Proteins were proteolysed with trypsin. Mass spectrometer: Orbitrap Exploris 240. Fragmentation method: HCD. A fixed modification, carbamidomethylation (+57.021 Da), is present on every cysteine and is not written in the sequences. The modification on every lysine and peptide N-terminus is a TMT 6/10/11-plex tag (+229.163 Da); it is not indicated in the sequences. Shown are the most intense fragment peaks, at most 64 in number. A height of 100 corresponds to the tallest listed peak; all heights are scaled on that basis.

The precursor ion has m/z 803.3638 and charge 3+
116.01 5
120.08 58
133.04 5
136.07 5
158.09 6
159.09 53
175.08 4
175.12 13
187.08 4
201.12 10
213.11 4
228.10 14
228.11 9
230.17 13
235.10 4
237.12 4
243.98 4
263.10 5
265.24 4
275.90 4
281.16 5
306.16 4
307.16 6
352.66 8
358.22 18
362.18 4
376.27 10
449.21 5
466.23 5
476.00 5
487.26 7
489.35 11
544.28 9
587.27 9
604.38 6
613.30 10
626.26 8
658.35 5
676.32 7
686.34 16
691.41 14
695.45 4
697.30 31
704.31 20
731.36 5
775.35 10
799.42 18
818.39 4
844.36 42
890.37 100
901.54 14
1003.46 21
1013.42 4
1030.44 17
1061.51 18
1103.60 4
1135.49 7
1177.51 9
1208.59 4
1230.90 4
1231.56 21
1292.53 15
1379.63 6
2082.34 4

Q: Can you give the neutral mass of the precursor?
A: Result 2407.070 Da; calc: (m/z − 1.00728) × 3.

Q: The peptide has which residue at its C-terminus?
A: Arginine (R).

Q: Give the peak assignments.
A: 120.08 imm(F) | 133.04 imm(C(cam)) | 158.09 y1-NH3 | 159.09 imm(W) | 175.12 y1 | 230.17 cleaved tag | 235.10 DF-CO internal | 263.10 DF internal | 358.22 b1 | 362.18 y3-NH3 | 449.21 y4-NH3 | 466.23 y4 | 487.26 b2 | 544.28 b3 | 626.26 y5 | 676.32 a4 | 697.30 y6 | 704.31 b4 | 775.35 b5 | 844.36 y7 | 890.37 b6 | 1003.46 b7 | 1013.42 y8-NH3 | 1030.44 y8 | 1177.51 y9 | 1231.56 b9 | 1292.53 y10

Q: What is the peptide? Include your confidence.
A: QEGCADLLDFWFACSGFR
Match confidence: 99%

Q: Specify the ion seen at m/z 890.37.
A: m/z 890.37, ion b6, the first 6 residues (QEGCAD), charge 1+.

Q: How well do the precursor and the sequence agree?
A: The calculated m/z comes out at 803.3716, for an error of -9.6 ppm.

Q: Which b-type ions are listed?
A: b1, b2, b3, b4, b5, b6, b7 and b9.

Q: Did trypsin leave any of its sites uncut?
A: No, none.